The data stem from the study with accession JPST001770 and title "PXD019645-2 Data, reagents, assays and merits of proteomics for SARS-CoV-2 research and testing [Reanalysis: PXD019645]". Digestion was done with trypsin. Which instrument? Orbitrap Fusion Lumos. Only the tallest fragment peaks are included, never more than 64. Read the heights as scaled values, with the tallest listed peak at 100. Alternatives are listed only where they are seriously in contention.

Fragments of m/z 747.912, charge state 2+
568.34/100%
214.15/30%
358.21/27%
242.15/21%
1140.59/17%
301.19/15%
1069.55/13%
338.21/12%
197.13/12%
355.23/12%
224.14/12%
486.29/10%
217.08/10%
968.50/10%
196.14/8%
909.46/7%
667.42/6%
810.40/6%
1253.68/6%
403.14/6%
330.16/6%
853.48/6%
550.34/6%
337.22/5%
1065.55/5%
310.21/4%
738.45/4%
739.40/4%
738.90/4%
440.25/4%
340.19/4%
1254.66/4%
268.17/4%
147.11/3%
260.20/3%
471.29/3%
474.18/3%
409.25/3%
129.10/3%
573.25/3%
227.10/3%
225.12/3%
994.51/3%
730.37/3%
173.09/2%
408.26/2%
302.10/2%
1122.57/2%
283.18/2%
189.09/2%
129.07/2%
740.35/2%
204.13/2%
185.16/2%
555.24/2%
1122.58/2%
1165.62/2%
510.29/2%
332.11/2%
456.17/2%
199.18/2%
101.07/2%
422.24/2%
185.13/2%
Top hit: QLIATDDAVPLGPGK, 0.99
PTMs: none | Molecular formula: C66H111N17O22 | Monoisotopic mass: 1493.8090 Da | Cleavages seen: 13 of 14 | Residues the ladder does not order: Q1-L2
Peak identities: a1 101.07; y1-H2O 129.10; y1 147.11; internal AT 173.09; internal IA 185.13; internal TD-CO 189.09; internal VP 197.13; y2 204.13; a2 214.15; internal TD 217.08; b2-H2O 224.14; b2-NH3 225.12; b2 242.15; internal AVP 268.17; y3-H2O 283.18; y3 301.19; internal DDA 302.10; internal VPL 310.21; internal TDD 332.11; b3-H2O 337.22; b3-NH3 338.21; b3 355.23; y4 358.21; internal ATDD 403.14; b4-H2O 408.26; b4-NH3 409.25; internal PLGPG 422.24; y5 471.29; b5-NH3 510.29; y6 568.34; y7 667.42; y8 738.45; precursor-H2O^2+ 738.90; precursor-NH3^2+ 739.40; b7-NH3 740.35; b8-H2O 810.40; y9 853.48; b9-H2O 909.46; y10 968.50; y11 1069.55; y12-H2O 1122.58; y12 1140.59; y13 1253.68